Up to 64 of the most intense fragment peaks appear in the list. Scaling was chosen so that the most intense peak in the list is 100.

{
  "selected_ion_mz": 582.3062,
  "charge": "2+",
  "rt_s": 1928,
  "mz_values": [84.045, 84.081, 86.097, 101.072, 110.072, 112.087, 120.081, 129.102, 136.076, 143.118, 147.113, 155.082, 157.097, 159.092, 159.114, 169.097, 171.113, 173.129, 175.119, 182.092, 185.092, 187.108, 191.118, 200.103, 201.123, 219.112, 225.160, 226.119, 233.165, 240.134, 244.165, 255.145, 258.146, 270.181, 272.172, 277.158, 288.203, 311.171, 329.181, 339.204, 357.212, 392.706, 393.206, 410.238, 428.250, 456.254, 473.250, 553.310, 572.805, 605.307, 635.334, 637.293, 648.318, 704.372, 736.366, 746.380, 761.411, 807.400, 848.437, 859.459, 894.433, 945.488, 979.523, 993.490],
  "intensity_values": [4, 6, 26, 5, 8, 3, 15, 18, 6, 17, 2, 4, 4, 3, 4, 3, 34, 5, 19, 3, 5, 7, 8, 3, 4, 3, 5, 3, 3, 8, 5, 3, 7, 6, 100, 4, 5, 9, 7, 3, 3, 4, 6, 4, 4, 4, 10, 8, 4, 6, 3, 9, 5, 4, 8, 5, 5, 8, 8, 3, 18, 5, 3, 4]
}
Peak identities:
imm(R-NH3) 112.09
imm(Y) 136.08
a2 143.12
internal VS-CO 159.11
internal VS-H2O 169.10
b2 171.11
y1 175.12
internal VS 187.11
internal AVS-H2O 240.13
y2-NH3 255.15
internal AVS 258.15
b3 270.18
y2 272.17
internal AVSA 329.18
b4-H2O 339.20
b4 357.21
b5-H2O 410.24
b5 428.25
y5 637.29
y6 736.37
y7 807.40
y8 894.43
Peptide call: VAVSAVSYDPR - 0.99
Chemical formula: C51H82N14O17 | Monoisotopic mass: 1162.5982 Da | Precursor error: -0.3 ppm | Share of listed intensity explained: 53% | Neutral mass: 1162.598 Da

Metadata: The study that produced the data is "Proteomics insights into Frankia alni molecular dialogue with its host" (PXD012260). This one is from Frankia alni ACN14a. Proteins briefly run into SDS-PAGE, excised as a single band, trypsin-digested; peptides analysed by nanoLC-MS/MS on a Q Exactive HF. The sample: strain: ACN14a. Enzymatic digestion was performed using trypsin.